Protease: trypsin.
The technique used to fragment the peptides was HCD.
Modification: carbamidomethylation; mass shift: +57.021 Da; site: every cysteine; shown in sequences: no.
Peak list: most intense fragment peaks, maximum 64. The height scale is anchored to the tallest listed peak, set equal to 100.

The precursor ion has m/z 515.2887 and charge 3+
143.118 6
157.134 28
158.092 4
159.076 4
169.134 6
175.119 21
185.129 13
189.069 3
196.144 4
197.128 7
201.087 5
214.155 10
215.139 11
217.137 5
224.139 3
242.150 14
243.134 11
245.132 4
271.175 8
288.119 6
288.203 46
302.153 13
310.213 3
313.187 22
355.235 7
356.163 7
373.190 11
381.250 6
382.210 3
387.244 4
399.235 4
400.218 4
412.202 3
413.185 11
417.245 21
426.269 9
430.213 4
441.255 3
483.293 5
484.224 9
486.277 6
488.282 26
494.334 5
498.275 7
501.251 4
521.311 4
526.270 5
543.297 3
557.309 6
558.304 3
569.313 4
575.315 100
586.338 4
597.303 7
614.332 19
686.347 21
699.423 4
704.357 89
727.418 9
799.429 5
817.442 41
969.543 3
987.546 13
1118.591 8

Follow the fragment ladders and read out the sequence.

The precursor appears at m/z 515.2887 with charge 3+; its neutral mass is 1542.844 Da.

y ladder from the C-terminus, baseline water + proton = 19.018:
y1 175.119: +156.101 = R
y2 288.203: +113.084 = L/I
y3 417.245: +129.042 = E
y4 488.282: +71.037 = A
y5 575.315: +87.033 = S
y6 704.357: +129.042 = E
y7 817.442: +113.085 = L/I
y9 987.546: +170.104 = perhaps A + V, or G + L/I (order unknown)
y10 1118.591: +131.045 = M
Interval from the last y ion to the full peptide (MH+): 425.26 = a stretch of undetermined residues

Series: b; read from: N-terminus; start: a proton (1.007):
b2 185.129: +184.122 = perhaps A + L/I (order unknown)
b3 313.187: +128.058 = Q
b4 426.269: +113.082 = L/I
b5 557.309: +131.040 = M
b6 614.332: +57.023 = G
b7 727.418: +113.086 = L/I
b9 969.543: +242.125 = perhaps E + L/I, or K + N (order unknown)

The steps fix <gap 184.122>QLMGLLESAELR, where a mass stands for residues that they leave open. Leu and Ile weigh the same, so both are written L.

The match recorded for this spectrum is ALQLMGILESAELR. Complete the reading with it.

The gap of 184.122 is AL, calculated 184.121.
Total: 1542.844 Da calculated, 1542.844 Da from the precursor.

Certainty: confident
Interpreted peaks: [(157.134, "a2"), (158.092, "y1-NH3"), (159.076, "int. SA"), (175.119, "y1"), (185.129, "b2"), (189.069, "int. MG"), (201.087, "int. AE"), (214.155, "int. LQ-CO"), (215.139, "int. LE-CO"), (217.137, "int. LM-CO"), (242.150, "int. LQ"), (243.134, "int. LE"), (245.132, "int. LM"), (271.175, "y2-NH3"), (288.119, "int. ESA"), (288.203, "y2"), (302.153, "int. LMG"), (313.187, "b3"), (355.235, "int. LQL"), (373.190, "int. QLM"), (399.235, "y3-H2O"), (400.218, "y3-NH3"), (417.245, "y3"), (426.269, "b4"), (430.213, "int. QLMG"), (486.277, "int. LQLM"), (488.282, "y4"), (557.309, "b5"), (575.315, "y5"), (586.338, "a6"), (597.303, "b6-NH3"), (614.332, "b6"), (686.347, "y6-H2O"), (699.423, "a7"), (704.357, "y6"), (727.418, "b7"), (799.429, "y7-H2O"), (817.442, "y7"), (969.543, "b9"), (987.546, "y9"), (1118.591, "y10")]